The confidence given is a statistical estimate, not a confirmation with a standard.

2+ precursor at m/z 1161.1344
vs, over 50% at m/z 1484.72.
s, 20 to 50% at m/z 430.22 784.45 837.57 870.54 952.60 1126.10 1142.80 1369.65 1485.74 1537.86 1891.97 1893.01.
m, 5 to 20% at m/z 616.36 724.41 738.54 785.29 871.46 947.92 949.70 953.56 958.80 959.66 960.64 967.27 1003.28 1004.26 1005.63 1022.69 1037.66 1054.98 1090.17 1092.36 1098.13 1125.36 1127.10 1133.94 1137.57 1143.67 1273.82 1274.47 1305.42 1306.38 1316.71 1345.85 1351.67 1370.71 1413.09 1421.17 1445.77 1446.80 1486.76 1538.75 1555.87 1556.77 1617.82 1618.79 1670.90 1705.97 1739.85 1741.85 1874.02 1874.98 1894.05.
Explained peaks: {"430.22": "y4", "616.36": "y6", "784.45": "y8", "952.60": "y10", "1316.71": "y13", "1484.72": "y15", "1555.87": "y16", "1670.90": "y17", "1054.98": "y21++", "837.57": "b8", "1005.63": "b10", "1537.86": "b15", "1705.97": "b17", "1891.97": "b19", "1351.67": "b13-H2O", "1874.02": "b19-H2O", "738.54": "a7", "1369.65": "b13 or y14-H2O", "785.29": "y8 M+1", "953.56": "y10 M+1", "1485.74": "y15 M+1", "1556.77": "y16 M+1", "1893.01": "b19 M+1"}
ID: VLVLILDAPAC(+57.02)GM(+15.99)PAPASVPSVK
Assignment confidence: 0.90
Other possibilities: n/a
Modifications: carbamidomethylation on C11 and oxidation on M13
Elemental formula: C104H177N25O30S2
Calculated mass: 2320.2535 Da
Explained intensity: 52%
Bonds covered: 9 of 22
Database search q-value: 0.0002
Protein's organism: Chlamydomonas reinhardtii
Neutral mass: 2320.254 Da

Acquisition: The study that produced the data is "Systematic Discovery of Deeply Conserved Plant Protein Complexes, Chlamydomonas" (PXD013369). Species of origin: Chlamydomonas reinhardtii. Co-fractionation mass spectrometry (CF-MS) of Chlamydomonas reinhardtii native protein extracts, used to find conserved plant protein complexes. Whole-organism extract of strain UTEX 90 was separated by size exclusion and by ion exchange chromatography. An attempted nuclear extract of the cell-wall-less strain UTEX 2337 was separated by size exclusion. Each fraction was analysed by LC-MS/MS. The sample: run type: fraction series; strain: UTEX 2337 (cell wall-less); material: whole cells; extract: nuclear extract (CelLytic PN kit); method: size exclusion fractionation (BioSep-SEC-s4000), Orbitrap Fusion; fraction: 14. The digest was prepared with trypsin. Fragment tolerance: 0.5 m/z.